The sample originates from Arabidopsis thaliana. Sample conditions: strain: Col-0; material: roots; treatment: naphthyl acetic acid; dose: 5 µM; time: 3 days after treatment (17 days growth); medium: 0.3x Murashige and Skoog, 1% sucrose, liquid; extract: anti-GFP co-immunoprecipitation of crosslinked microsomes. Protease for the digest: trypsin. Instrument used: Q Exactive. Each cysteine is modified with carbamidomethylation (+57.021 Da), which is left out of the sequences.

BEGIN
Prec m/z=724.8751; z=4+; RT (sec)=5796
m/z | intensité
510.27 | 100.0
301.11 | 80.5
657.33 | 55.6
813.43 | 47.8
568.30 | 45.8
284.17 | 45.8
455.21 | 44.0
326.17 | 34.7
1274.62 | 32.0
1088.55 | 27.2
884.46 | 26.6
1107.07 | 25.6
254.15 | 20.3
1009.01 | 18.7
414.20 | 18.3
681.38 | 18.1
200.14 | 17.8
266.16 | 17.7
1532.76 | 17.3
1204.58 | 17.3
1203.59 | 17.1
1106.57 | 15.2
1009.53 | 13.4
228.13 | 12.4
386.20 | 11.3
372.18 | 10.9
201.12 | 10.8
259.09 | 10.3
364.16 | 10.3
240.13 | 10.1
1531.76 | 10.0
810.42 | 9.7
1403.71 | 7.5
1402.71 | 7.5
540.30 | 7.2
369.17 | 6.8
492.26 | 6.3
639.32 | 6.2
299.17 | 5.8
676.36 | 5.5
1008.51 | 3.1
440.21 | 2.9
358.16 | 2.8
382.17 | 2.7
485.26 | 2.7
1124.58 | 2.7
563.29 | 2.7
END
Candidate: DANLASIPVEELIEKADGFAGVFPEHK (99%)
Elemental formula: C131H202N32O42 | Theoretical neutral mass: 2895.4654 Da | Mass error: +2.0 ppm | Backbone bonds with an ion: 14 of 26 | Observed mass: 2895.471 Da | Order taken from the database: D1-N3, A5-I7, P8-V9, E10-I13, G18-F19, G21-V22, P24-E25, H26-K27
Peaks accounted for: 284.17 (y2), 510.27 (y4), 657.33 (y5), 813.43 (y7), 884.46 (y8), 1088.55 (y10), 1203.59 (y11), 1274.62 (y12), 1402.71 (y13), 1531.76 (y14), 1008.51 (y18^2), 1106.57 (y20^2), 301.11 (b3), 414.20 (b4), 266.16 (y2-18), 492.26 (y4-18), 639.32 (y5-18), 386.20 (a4), 200.14 (KA internal), 201.12 (SI internal), 228.13 (NL internal), 259.09 (EE internal), 299.17 (ANL internal), 326.17 (PVE internal), 358.16 (VEE internal), 364.16 (PEH internal), 455.21 (PVEE internal), 568.30 (PVEEL internal), 681.38 (PVEELI internal), 1107.07 (y20^2 M+1), 1403.71 (y13 M+1), 1532.76 (y14 M+1)